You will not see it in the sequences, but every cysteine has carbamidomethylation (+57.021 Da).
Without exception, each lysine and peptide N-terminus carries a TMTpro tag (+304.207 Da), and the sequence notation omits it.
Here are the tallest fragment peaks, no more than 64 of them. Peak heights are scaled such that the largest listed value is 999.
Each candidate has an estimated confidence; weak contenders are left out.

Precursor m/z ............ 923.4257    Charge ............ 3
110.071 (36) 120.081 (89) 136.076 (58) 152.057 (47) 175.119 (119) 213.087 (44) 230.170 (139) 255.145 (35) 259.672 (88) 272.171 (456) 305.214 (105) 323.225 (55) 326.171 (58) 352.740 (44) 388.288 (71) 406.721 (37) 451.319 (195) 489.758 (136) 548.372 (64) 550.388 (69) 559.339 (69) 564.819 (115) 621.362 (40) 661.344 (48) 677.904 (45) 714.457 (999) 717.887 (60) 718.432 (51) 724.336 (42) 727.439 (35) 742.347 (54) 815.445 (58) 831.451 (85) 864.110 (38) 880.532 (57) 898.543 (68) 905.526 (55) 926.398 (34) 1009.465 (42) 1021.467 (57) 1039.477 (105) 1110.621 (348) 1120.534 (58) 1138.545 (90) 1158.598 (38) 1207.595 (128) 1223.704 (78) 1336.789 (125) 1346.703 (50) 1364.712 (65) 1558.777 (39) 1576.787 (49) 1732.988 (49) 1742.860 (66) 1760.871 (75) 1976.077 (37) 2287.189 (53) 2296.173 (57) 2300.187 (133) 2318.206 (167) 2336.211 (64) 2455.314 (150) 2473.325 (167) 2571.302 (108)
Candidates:
  GRLT(+79.97)PSPDIIVLS(+79.97)DNEASS(+79.97)PR (moderate, 75%)
  GRLTPS(+79.97)PDIIVLS(+79.97)DNEASS(+79.97)PR (very weak, 15%)
Protein: Transcriptional repressor p66-beta (Gatad2b, Q8VHR5); Protein positions: 118-138; Protein's organism: Mus musculus
Identified fragments, assuming the first:
110.071 (36)(unknown) 120.081 (89)(unknown) 136.076 (58)(unknown) 152.057 (47)(unknown) 175.119 (119)(y1) 213.087 (44)(int PD) 230.170 (139)(unknown) 255.145 (35)(y2-NH3) 259.672 (88)(b2++) 272.171 (456)(y2) 305.214 (105)(whole tag) 323.225 (55)(unknown) 326.171 (58)(int PDI) 352.740 (44)(unknown) 388.288 (71)(unknown) 406.721 (37)(b4++) 451.319 (195)(unknown) 489.758 (136)(b6-H2O++) 548.372 (64)(unknown) 550.388 (69)(unknown) 559.339 (69)(unknown) 564.819 (115)(unknown) 621.362 (40)(unknown) 661.344 (48)(b9++) 677.904 (45)(unknown) 714.457 (999)(b4-H3PO4) 717.887 (60)(b10++) 718.432 (51)(b11-H3PO4++) 724.336 (42)(unknown) 727.439 (35)(unknown) 742.347 (54)(y7-H3PO4) 815.445 (58)(b12-NH3++) 831.451 (85)(unknown) 864.110 (38)(unknown) 880.532 (57)(unknown) 898.543 (68)(b6-H3PO4) 905.526 (55)(unknown) 926.398 (34)(unknown) 1009.465 (42)(unknown) 1021.467 (57)(unknown) 1039.477 (105)(unknown) 1110.621 (348)(b8-H3PO4) 1120.534 (58)(unknown) 1138.545 (90)(unknown) 1158.598 (38)(unknown) 1207.595 (128)(unknown) 1223.704 (78)(b9-H3PO4) 1336.789 (125)(b10-H3PO4) 1346.703 (50)(unknown) 1364.712 (65)(unknown) 1558.777 (39)(unknown) 1576.787 (49)(unknown) 1732.988 (49)(unknown) 1742.860 (66)(unknown) 1760.871 (75)(unknown) 1976.077 (37)(unknown) 2287.189 (53)(unknown) 2296.173 (57)(unknown) 2300.187 (133)(unknown) 2318.206 (167)(unknown) 2336.211 (64)(unknown) 2455.314 (150)(unknown) 2473.325 (167)(unknown) 2571.302 (108)(unknown)

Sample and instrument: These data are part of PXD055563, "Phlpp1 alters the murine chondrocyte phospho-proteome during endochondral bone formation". Organism(s): Mus musculus. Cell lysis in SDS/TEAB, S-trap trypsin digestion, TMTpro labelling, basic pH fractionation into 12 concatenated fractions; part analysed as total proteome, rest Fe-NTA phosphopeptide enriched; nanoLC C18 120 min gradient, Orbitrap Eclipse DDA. Experimental condition: material: chondrocytes; extract: phosphopeptide enriched (Fe-NTA); fraction: 09. Digestion enzyme: trypsin.